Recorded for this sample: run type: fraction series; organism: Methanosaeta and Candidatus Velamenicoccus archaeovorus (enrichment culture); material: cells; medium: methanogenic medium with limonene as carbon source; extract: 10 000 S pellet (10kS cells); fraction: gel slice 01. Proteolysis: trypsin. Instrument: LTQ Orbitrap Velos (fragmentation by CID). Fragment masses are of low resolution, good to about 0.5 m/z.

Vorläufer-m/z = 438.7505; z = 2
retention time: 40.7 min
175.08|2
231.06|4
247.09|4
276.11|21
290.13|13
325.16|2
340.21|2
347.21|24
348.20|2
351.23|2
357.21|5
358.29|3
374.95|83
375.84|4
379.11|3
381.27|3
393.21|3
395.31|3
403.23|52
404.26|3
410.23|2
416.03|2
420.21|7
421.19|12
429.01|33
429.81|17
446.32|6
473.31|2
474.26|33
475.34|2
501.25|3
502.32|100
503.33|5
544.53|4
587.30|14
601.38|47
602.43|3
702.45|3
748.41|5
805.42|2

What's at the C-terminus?
Arginine, written R.

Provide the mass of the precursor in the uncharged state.
That works out to 875.486 Da: (m/z − 1.00728) × 2.

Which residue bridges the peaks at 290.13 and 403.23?
The separation is 113.10, consistent with leucine or isoleucine (L/I) at residue mass 113.08.

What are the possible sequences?
1. AGFVVLDR	0.99

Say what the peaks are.
y1 at 175.08, y2 at 290.13, y3 at 403.23, y4 at 502.32, y5 at 601.38, y6 at 748.41, y6(2+) at 374.95, y7 at 805.42, b3 at 276.11, b5 at 474.26, b6 at 587.30, b7 at 702.45, b4-H2O at 357.21, a4 at 347.21, a5 at 446.32, y3 iso1 at 404.26, b5 iso1 at 475.34, y4 iso1 at 503.33, y5 iso1 at 602.43

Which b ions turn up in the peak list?
b3, b5, b6 and b7.